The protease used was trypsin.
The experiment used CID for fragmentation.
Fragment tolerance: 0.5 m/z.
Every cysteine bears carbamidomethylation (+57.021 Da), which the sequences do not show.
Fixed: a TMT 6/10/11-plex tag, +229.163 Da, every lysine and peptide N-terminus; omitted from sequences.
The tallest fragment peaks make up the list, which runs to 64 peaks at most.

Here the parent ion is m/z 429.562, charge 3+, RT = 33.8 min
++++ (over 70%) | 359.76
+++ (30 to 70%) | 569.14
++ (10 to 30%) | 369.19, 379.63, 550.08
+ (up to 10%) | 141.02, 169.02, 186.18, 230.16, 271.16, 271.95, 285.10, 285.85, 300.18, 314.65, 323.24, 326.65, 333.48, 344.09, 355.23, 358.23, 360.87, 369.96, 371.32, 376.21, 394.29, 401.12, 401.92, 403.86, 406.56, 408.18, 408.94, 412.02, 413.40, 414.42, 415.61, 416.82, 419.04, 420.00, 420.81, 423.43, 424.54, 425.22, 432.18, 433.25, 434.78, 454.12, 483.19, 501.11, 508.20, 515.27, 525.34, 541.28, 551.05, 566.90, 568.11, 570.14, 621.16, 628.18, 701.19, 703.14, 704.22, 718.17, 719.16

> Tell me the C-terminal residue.
R, arginine.

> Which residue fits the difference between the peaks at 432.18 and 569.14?
The spacing comes out at 136.96. That corresponds to histidine (H), residue mass 137.06.

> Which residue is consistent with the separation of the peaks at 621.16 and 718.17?
The gap amounts to 97.01; the matching residue is proline (P) at residue mass 97.05.

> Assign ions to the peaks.
| m/z | ion |
|---|---|
| 359.76 | y6^2+ |
| 569.14 | b3 |
| 550.08 | y4 |
| 369.19 | b5^2+ |
| 621.16 | y5 |
| 419.04 | y3 |
| 718.17 | y6 |
| 570.14 | b3 isotope |
| 432.18 | b2 |
| 719.16 | y6 isotope |
| 433.25 | b2 isotope |

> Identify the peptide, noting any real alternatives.
MAHPAMFPR (confidence 0.99)

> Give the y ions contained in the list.
y3, y4, y5 and y6.

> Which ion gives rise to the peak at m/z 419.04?
The ion observed at m/z 419.04 is y3. It represents the last 3 residues (FPR), charge 1+.